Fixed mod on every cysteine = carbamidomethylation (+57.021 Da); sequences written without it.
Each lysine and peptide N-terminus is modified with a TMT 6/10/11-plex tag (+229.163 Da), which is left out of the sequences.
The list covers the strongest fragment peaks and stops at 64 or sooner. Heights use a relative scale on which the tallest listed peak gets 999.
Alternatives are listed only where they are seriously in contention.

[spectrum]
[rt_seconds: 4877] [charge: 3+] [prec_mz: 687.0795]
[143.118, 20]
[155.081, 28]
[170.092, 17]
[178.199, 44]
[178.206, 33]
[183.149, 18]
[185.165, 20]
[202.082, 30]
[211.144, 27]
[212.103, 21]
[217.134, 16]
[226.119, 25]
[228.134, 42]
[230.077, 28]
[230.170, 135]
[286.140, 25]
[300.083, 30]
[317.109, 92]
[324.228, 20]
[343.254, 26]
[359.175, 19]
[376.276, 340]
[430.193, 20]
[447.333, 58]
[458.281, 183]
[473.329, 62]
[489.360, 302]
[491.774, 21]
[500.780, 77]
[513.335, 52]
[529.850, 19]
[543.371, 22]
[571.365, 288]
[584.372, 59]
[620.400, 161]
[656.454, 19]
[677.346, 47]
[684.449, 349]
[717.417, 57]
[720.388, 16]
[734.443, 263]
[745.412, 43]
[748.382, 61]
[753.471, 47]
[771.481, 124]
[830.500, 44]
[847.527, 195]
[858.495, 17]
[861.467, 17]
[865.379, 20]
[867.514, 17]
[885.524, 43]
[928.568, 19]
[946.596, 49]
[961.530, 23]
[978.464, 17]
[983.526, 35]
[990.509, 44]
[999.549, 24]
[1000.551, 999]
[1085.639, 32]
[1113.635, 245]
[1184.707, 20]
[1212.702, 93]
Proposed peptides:
1. LDILSNDLVINMLK - 99%
Modifications: only the fixed ones | Stretches of unproven order: none
What each peak is: SN internal at 202.082 | IN internal at 228.134 | ND internal at 230.077 | tag ion at 230.170 | SND internal at 317.109 | b1 at 343.254 | INM internal at 359.175 | y1 at 376.276 | LSND internal at 430.193 | b2 at 458.281 | y2 at 489.360 | a3 at 543.371 | b3 at 571.365 | y3 at 620.400 | a4 at 656.454 | b4 at 684.449 | y4-NH3 at 717.417 | y4 at 734.443 | b5-H2O at 753.471 | b5 at 771.481 | y5-NH3 at 830.500 | y5 at 847.527 | b6-H2O at 867.514 | b6 at 885.524 | y6 at 946.596 | b7-NH3 at 983.526 | b7 at 1000.551 | a8 at 1085.639 | b8 at 1113.635 | a9 at 1184.707 | b9 at 1212.702

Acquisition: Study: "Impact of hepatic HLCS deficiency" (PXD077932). Sample source (organism): Mus musculus. The sample: run type: fraction series; material: liver; genotype: Hlcs floxed; time: 24 h fasted; tmt mix: eGFP-injected control and iCre-injected Hlcs liver knockout; fraction: 12. The peptides come from proteins digested with trypsin. Instrument = Orbitrap Fusion Lumos; fragmentation = HCD.